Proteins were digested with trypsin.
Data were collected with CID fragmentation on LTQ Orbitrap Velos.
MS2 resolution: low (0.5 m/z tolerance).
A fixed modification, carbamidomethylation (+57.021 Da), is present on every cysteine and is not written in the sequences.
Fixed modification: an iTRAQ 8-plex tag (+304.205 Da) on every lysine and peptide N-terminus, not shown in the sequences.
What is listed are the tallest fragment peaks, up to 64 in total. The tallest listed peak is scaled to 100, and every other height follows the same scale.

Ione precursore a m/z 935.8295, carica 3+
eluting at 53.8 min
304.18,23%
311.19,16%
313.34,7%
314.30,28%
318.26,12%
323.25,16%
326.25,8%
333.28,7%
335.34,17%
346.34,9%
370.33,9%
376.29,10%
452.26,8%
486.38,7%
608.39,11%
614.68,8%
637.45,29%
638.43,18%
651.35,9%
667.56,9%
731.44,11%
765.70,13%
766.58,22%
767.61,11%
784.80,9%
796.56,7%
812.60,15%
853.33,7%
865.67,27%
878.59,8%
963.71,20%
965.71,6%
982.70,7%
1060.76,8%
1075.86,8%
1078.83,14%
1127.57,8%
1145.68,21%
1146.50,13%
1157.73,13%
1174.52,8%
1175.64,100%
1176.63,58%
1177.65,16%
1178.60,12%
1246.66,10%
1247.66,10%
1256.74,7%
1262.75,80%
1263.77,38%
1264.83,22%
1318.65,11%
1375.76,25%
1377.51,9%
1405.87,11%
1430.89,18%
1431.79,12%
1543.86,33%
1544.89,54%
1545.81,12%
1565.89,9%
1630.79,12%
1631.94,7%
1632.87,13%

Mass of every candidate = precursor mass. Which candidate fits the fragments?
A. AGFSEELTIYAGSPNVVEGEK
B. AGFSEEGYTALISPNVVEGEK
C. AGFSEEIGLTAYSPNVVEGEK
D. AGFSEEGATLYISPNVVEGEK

Answer: B

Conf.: very strong, 99%
Interpreted peaks:
1175.64 y8
1262.75 y9
1176.63 y8 M+1
1263.77 y9 M+1
1543.86 b12
637.45 y3
865.67 y5
1375.76 y10
766.58 y4
1145.68 b8
1430.89 b11
1078.83 y7
1157.73 y8-18
1146.50 b8 M+1
1630.79 b13
1431.79 b11 M+1
767.61 y4 M+1
1246.66 b9
376.29 b1
1247.66 b9 M+1
667.56 b4
1127.57 b8-18
1060.76 y7-18
982.70 b7
1631.94 b13 M+1
796.56 b5